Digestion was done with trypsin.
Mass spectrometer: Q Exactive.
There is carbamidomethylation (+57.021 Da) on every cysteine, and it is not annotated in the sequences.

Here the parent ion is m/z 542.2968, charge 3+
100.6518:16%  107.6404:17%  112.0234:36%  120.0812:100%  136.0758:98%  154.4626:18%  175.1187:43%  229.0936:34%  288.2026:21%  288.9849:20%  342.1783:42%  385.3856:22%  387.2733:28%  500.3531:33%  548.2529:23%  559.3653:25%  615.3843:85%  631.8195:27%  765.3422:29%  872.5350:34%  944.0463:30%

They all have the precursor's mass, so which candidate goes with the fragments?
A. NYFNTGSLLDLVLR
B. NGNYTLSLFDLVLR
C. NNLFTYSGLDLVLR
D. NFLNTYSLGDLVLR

The peptide is NNLFTYSGLDLVLR (C). Matching b and y ions: 5 for A, 5 for B, 8 for C and 6 for D.

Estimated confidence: very strong, 99%
Labelled peaks:
- F immonium, 120.0812
- Y immonium, 136.0758
- y5, 615.3843
- y1, 175.1187
- b3, 342.1783
- b2, 229.0936
- y8, 872.5350
- y4, 500.3531
- y3, 387.2733
- y2, 288.2026